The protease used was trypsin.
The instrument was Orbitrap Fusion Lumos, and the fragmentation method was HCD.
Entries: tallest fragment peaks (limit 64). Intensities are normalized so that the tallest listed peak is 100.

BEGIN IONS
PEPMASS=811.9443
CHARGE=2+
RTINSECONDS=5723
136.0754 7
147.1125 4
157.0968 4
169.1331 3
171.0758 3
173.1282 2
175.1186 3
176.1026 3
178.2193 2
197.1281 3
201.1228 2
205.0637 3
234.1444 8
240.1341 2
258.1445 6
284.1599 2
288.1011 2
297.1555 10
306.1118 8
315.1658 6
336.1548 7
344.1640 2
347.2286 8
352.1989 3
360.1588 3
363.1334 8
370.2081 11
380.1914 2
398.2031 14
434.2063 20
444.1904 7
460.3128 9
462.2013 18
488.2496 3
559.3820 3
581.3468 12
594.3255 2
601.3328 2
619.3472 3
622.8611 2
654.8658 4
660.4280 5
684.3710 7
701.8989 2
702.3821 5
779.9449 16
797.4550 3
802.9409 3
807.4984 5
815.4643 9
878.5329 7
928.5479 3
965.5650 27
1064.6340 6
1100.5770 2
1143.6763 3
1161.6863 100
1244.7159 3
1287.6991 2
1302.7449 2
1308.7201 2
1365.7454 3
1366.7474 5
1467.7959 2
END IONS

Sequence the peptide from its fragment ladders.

The precursor sits at m/z 811.9443 with charge 2+, so the neutral mass is 1621.874 Da.

y ladder as read from the C-terminus, with water plus a proton (19.018) as the base:
y1 147.1125: +128.0947 = K
y2 234.1444: +87.0319 = S
y3 347.2286: +113.0842 = L/I
y4 460.3128: +113.0842 = L/I
y5 559.3820: +99.0692 = V
y6 660.4280: +101.0460 = T
y7 807.4984: +147.0704 = F
y8 878.5329: +71.0345 = A
y9 965.5650: +87.0321 = S
y10 1064.6340: +99.0690 = V
y11 1161.6863: +97.0523 = P
y12 1308.7201: +147.0338 = M(+15.99)
y13 1365.7454: +57.0253 = G
Step from the last y ion to MH+: 257.14 = possibly A + W, or E + K, or R + T (order not shown)

With a proton (1.007) as the starting point, the b ladder from the N-terminus reads:
b(n) 157.0968: +156.0895 = possibly R, or G + V (order not shown)
b(n) 258.1445: +101.0477 = T
b(n) 315.1658: +57.0213 = G
b(n) 462.2013: +147.0355 = M(+15.99)

From these steps alone: [156.0895 Da]TGM(ox)PVSAFTVLLSK. I and L are not distinguished.

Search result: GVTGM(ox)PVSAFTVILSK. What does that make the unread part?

Gap 156.0895 -> GV (156.090)
Whole peptide: calculated 1621.875 Da, measured 1621.874.

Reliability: 99%
Fragment annotation: 147.1125 y1+, 234.1444 y2+, 347.2286 y3+, 460.3128 y4+, 559.3820 y5+, 660.4280 y6+, 807.4984 y7+, 878.5329 y8+, 965.5650 y9+, 1064.6340 y10+, 1161.6863 y11+, 581.3468 y11++, 1308.7201 y12+, 654.8658 y12++, 1365.7454 y13+, 157.0968 b2+, 258.1445 b3+, 315.1658 b4+, 462.2013 b5+, 1143.6763 y11-H2O+, 1244.7159 y12-CH4SO+, 622.8611 y12-CH4SO++, 240.1341 b3-H2O+, 297.1555 b4-H2O+, 398.2031 b5-CH4SO+, 444.1904 b5-H2O+, 594.3255 b7-CH4SO+, 434.2063 a5+, 779.9449 p-CH4SO++, 802.9409 p-H2O++, 169.1331 int PV-CO, 173.1282 int VT-CO, 197.1281 int PV, 201.1228 int VT, 205.0637 int GM(ox), 284.1599 int PVS, 288.1011 int TGM(ox)-H2O, 306.1118 int TGM(ox), 344.1640 int M(ox)PV, 1366.7474 y13+ iso1